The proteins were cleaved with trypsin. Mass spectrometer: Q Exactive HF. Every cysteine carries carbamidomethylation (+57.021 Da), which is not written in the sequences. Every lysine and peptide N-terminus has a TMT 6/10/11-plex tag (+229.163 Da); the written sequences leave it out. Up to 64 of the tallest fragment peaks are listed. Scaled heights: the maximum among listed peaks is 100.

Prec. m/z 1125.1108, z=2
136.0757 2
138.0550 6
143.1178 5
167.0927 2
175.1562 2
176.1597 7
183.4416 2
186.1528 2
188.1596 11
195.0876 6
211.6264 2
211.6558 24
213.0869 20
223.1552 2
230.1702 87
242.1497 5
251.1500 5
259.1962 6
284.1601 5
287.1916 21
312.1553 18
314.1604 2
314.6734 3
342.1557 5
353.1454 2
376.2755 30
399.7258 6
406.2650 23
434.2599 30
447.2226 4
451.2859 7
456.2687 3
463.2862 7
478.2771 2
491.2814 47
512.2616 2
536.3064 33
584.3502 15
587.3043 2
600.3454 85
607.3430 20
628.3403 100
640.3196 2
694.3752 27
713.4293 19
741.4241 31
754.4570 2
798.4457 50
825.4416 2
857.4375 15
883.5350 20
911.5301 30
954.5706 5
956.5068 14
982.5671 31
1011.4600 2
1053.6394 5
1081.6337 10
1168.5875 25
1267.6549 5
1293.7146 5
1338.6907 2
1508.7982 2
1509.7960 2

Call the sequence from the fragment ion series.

With m/z 1125.1108 and charge 2+, the precursor has a neutral mass of 2248.207 Da.

From a start of water plus a proton (19.018), the y ions read from the C-terminal end:
y1 376.2755: +357.2577 = K(+229.16)
y2 536.3064: +160.0309 = C(+57.02)
y3 607.3430: +71.0366 = A
y4 694.3752: +87.0322 = S
y5 857.4375: +163.0623 = Y
y6 956.5068: +99.0693 = V
y8 1168.5875: +212.0807 = a gap that fits D + P (order open)
y9 1267.6549: +99.0674 = V
y10 1338.6907: +71.0358 = A
y12 1508.7982: +170.1075 = a gap that fits A + V, or G + L/I (order open)
Between the last y ion and the whole peptide (MH+): 740.42 = residues left unassigned

We read the b series from the N-terminus, starting from a proton (1.007):
b1 287.1916: +286.1843 = G with the terminal +229.16
b2 434.2599: +147.0683 = F
b3 491.2814: +57.0215 = G
b4 628.3403: +137.0589 = H
b5 741.4241: +113.0838 = L/I
b6 798.4457: +57.0216 = G
b7 911.5301: +113.0844 = L/I
b8 982.5671: +71.0370 = A
b9 1081.6337: +99.0666 = V
b11 1293.7146: +212.0809 = a gap that fits D + P (order open)

Reading, N- to C-terminus: GFGHLGLAV[212.0809 Da]VYSACK (unresolved stretches are given as masses). I and L are not distinguished.

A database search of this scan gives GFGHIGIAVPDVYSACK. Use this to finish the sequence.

- PD: calculated 212.080, observed 212.0809
Whole peptide: calculated 2248.208 Da, measured 2248.207.

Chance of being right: 0.99
Peak annotations: Imm-Y 136.0757, internal GH-CO 167.0927, internal GH 195.0876, internal PD 213.0869, internal HI-CO 223.1552, cleaved tag 230.1702, internal GIA 242.1497, internal HI 251.1500, a1 259.1962, b1 287.1916, internal VPD 312.1553, internal FGH 342.1557, y1 376.2755, a2 406.2650, b2 434.2599, a3 463.2862, b3 491.2814, y2 536.3064, a4 600.3454, y3 607.3430, b4 628.3403, y4 694.3752, a5 713.4293, b5 741.4241, b6 798.4457, y5 857.4375, a7 883.5350, b7 911.5301, a8 954.5706, y6 956.5068, b8 982.5671, a9 1053.6394, b9 1081.6337, y8 1168.5875, y9 1267.6549, b11 1293.7146, y10 1338.6907, y12 1508.7982, y12 isotope 1509.7960